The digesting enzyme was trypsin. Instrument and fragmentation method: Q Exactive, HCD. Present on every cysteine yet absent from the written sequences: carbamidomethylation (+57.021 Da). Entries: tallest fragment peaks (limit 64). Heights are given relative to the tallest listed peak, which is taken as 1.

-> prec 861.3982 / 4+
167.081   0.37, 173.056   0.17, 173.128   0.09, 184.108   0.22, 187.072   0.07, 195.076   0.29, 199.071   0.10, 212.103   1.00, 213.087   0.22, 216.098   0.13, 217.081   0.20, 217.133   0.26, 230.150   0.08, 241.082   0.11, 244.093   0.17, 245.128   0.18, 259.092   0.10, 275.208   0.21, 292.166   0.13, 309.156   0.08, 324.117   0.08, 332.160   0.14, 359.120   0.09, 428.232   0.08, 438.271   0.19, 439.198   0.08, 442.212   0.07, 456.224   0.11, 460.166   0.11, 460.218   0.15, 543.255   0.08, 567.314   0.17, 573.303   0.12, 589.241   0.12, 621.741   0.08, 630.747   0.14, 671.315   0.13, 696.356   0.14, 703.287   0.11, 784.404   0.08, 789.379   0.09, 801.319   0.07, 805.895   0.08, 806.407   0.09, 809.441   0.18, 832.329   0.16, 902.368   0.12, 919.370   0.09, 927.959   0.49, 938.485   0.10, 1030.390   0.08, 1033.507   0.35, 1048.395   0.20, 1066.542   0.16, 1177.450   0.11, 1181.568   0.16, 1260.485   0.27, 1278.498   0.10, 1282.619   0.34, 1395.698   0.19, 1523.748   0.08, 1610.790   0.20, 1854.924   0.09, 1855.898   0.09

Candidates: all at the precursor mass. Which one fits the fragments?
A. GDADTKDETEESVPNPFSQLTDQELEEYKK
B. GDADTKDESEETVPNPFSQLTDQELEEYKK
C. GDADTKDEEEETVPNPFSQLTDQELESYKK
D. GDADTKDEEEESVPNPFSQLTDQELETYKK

Pick B, GDADTKDESEETVPNPFSQLTDQELEEYKK. How many b and y ions does each candidate match? 23 for A, 25 for B, 8 for C and 8 for D.

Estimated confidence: secure
What each peak is: {"b2": 173.056, "PN-CO internal": 184.108, "DA internal": 187.072, "DT-H2O internal": 199.071, "PN internal": 212.103, "a3": 216.098, "DT internal": 217.081, "PF-CO internal": 217.133, "TK internal": 230.150, "EE-H2O internal": 241.082, "b3": 244.093, "PF internal": 245.128, "EE internal": 259.092, "y2": 275.208, "YK internal": 292.166, "PNP internal": 309.156, "PFS internal": 332.160, "b4": 359.120, "y3": 438.271, "PNPF internal": 456.224, "b5": 460.166, "PFSQ internal": 460.218, "PNPFS internal": 543.255, "y4": 567.314, "PFSQL internal": 573.303, "b12-H2O²⁺": 630.747, "PNPFSQ internal": 671.315, "y5": 696.356, "b7": 703.287, "y13²⁺": 805.895, "y6": 809.441, "b8": 832.329, "b9": 919.370, "y15²⁺": 927.959, "y7": 938.485, "b10-H2O": 1030.390, "y17²⁺": 1033.507, "y8": 1066.542, "b11": 1177.450, "y9": 1181.568, "b12-H2O": 1260.485, "b12": 1278.498, "y10": 1282.619, "y11": 1395.698, "y12": 1523.748, "y13": 1610.790, "y15": 1854.924}